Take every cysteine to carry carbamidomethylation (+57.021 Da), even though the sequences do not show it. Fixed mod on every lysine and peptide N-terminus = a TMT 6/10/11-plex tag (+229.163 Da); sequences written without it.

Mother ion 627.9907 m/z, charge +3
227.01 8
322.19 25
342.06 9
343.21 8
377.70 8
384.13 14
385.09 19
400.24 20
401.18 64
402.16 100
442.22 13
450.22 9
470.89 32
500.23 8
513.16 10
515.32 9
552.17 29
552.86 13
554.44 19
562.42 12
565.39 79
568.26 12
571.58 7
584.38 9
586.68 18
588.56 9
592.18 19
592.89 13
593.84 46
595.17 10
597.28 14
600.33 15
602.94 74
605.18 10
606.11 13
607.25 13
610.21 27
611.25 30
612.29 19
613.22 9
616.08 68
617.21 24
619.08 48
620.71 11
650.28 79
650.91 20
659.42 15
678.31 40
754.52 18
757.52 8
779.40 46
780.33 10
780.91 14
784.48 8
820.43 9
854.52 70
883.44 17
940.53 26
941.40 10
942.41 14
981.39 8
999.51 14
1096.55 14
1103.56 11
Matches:
1. GLPGAEEGYTLDQFR [0.99]
Mods: only the fixed ones; Monoisotopic mass: 1880.9471 Da; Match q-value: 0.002; Source protein: Mannonate dehydratase (uxuA, Q8XEG9); Location: 180-194; Observed mass: 1880.950 Da
Ions assigned:
227.01 8 = ?
322.19 25 = y2
342.06 9 = ?
343.21 8 = ?
377.70 8 = b6++
384.13 14 = ?
385.09 19 = ?
400.24 20 = b2
401.18 64 = ?
402.16 100 = ?
442.22 13 = b7++
450.22 9 = y3
470.89 32 = b8++
500.23 8 = y8++
513.16 10 = ?
515.32 9 = ?
552.17 29 = b9++
552.86 13 = ?
554.44 19 = b4
562.42 12 = ?
565.39 79 = y4
568.26 12 = ?
571.58 7 = ?
584.38 9 = ?
586.68 18 = ?
588.56 9 = ?
592.18 19 = ?
592.89 13 = ?
593.84 46 = b10-H2O++
595.17 10 = ?
597.28 14 = ?
600.33 15 = ?
602.94 74 = b10++
605.18 10 = ?
606.11 13 = ?
607.25 13 = ?
610.21 27 = ?
611.25 30 = ?
612.29 19 = ?
613.22 9 = ?
616.08 68 = ?
617.21 24 = ?
619.08 48 = ?
620.71 11 = ?
650.28 79 = b11-H2O++
650.91 20 = ?
659.42 15 = b11++
678.31 40 = y5
754.52 18 = b6
757.52 8 = ?
779.40 46 = y6
780.33 10 = y6 iso1
780.91 14 = b13++
784.48 8 = ?
820.43 9 = ?
854.52 70 = b14++
883.44 17 = b7
940.53 26 = b8
941.40 10 = b8 iso1
942.41 14 = y7
981.39 8 = ?
999.51 14 = y8
1096.55 14 = ?
1103.56 11 = b9

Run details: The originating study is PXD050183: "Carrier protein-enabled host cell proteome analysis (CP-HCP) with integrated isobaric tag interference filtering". Material from Escherichia coli was analysed. Experimental condition: strain: DH5-alpha; material: cell lysate digest; medium: LB broth. The protease here was trypsin. The mass spectrometer used was Orbitrap Fusion, with CID as the fragmentation method. Fragments were measured at unit resolution, so match them within 0.5 m/z.